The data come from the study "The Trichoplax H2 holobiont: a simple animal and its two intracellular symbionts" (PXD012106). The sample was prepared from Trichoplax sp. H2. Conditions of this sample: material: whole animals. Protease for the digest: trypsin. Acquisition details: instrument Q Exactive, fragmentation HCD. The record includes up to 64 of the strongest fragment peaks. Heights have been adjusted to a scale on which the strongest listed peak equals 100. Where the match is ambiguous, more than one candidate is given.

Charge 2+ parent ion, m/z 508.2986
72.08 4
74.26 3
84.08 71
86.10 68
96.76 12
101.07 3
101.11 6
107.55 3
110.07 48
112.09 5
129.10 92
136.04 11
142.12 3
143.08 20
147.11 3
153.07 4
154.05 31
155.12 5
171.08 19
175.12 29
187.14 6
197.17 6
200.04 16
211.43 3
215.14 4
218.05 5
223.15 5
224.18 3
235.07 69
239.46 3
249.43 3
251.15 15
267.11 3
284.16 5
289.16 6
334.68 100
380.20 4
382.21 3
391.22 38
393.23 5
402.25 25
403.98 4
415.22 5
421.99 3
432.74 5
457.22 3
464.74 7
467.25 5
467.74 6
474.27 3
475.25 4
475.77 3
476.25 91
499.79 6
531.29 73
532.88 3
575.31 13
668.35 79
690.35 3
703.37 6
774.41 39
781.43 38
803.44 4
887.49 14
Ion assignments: y1 at 175.12, y4 at 474.27, y5 at 575.31, y6 at 703.37, y7 at 774.41, y8 at 887.49, b2-18 at 224.18, a1 at 101.11, parent-17^2+ at 499.79, Imm-V at 72.08, Imm-K-17 at 84.08, Imm-L/I at 86.10, Imm-Q at 101.07, Imm-R-17 at 112.09
Putative peptide: KLAQTVAER (99%)
Chemical formula: C43H78N14O14 | Monoisotopic mass: 1014.5822 Da | Precursor error: +0.4 ppm | Intensity explained: 23% | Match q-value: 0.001 | Protein match: RRM domain-containing protein (TRIADDRAFT_62320, B3SDG4) | Observed mass: 1014.583 Da | Order not shown by the fragments: V6-E8
Probably co-isolated: SM[+15.9949]IHELNR (2+, m/z 508.25): b2 at 235.07, y2 at 289.16, y3 at 402.25, y4 at 531.29, y5 at 668.35, y6 at 781.43